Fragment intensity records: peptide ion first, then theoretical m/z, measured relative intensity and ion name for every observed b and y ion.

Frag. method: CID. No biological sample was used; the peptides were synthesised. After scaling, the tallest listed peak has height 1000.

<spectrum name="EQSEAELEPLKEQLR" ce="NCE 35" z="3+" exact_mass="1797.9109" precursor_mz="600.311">
<mz>258.108 288.203 442.272 545.220 627.856 663.375 727.896 771.412</mz>
<rel_int>20 80 350 30 480 910 170 1000</rel_int>
<label>"b2" "y2" "y7 2+" "b5" "y10 2+" "y11 2+" "y12 2+" "y13 2+"</label>
</spectrum>

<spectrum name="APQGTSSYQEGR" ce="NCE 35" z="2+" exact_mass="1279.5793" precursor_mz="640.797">
<mz>232.140 297.156 354.177 361.183 455.225 489.242 542.257 556.752 605.278 629.289 652.305 739.337 792.352 826.369 920.411 927.417 984.438 1049.453 1106.475 1112.497</mz>
<rel_int>90 20 60 130 90 180 40 180 1000 20 150 260 30 400 40 200 650 80 10 220</rel_int>
<label>"y2" "b3" "b4" "y3" "b5" "y4" "b6" "y10 2+" "y11 2+" "b7" "y5" "y6" "b8" "y7" "b9" "y8" "y9" "b10" "b11" "y10"</label>
</spectrum>

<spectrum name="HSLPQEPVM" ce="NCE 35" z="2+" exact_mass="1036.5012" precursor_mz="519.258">
<mz>150.058 225.098 249.127 282.150 338.182 346.180 346.672 395.198 435.235 444.732 475.222 563.294 603.281 692.336 700.333 789.389 813.417 888.457</mz>
<rel_int>50 90 40 10 130 780 90 200 70 710 150 170 30 1000 140 30 10 390</rel_int>
<label>"y1" "b2" "y2" "b5 2+" "b3" "y3" "b6 2+" "b7 2+" "b4" "b8 2+" "y4" "b5" "y5" "b6" "y6" "b7" "y7" "b8"</label>
</spectrum>

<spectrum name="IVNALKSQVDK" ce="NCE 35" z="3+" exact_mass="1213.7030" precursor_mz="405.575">
<mz>213.160 327.203 444.761 501.783 551.317 576.299</mz>
<rel_int>90 10 30 1000 110 10</rel_int>
<label>"b2" "b3" "y8 2+" "y9 2+" "y10 2+" "y5"</label>
</spectrum>

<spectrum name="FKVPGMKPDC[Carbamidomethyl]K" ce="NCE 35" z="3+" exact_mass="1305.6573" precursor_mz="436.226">
<mz>147.113 260.115 276.171 307.143 324.163 375.239 394.728 418.194 422.170 466.720 472.292 500.768 516.254 519.223 529.313 580.783 647.318 660.354 788.449 835.380 932.433</mz>
<rel_int>10 70 310 830 20 290 60 50 20 530 20 690 1000 360 30 250 20 130 20 20 20</rel_int>
<label>"y1" "y4 2+" "b2" "y2" "y5 2+" "b3" "b7 2+" "y7 2+" "y3" "y8 2+" "b4" "b9 2+" "y9 2+" "y4" "b5" "b10 2+" "y5" "b6" "b7" "y7" "y8"</label>
</spectrum>

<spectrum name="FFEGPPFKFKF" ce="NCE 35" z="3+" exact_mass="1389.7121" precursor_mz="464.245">
<mz>166.086 295.144 424.187 441.250 455.763 475.742 484.274 548.795 549.276 613.324 622.329</mz>
<rel_int>20 200 30 10 50 10 190 1000 510 10 220</rel_int>
<label>"y1" "b2" "b3" "y3" "y7 2+" "b8 2+" "y8 2+" "y9 2+" "b9 2+" "b10 2+" "y10 2+"</label>
</spectrum>